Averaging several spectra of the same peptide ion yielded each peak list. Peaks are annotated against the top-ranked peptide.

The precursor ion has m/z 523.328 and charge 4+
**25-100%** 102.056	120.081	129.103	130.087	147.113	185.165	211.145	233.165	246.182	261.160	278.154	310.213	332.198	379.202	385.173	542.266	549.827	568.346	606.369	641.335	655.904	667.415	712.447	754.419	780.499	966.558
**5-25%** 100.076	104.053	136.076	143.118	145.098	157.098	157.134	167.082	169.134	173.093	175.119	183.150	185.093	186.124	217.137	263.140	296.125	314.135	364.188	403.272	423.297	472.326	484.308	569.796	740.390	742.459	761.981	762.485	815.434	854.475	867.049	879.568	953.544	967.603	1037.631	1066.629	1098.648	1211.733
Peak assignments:
104.053,M immonium
129.103,y1-H2O
130.087,y1-NH3
145.098,a2
147.113,y1
173.093,b2
246.182,y2
310.213,PLV internal
423.297,PLVL internal
484.308,y9²⁺
549.827,y10²⁺
568.346,b6
606.369,y11²⁺
655.904,y12²⁺
667.415,b7
712.447,y13²⁺
761.981,y14²⁺
762.485,b8-H2O
780.499,b8
867.049,y16²⁺
879.568,b9
967.603,y9
1098.648,y10
1211.733,y11
First choice: ATGKPLVLVLMNGRPLALVK, 0.99
Chemical formula: C96H172N26O23S | Theoretical neutral mass: 2089.2809 Da | Bonds covered: 10 of 19 | Protein match: Periplasmic beta-glucosidase (bglX, P33363) | Taxon: Escherichia coli

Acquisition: The sample was taken from Escherichia coli. The peptide ions were fragmented by HCD.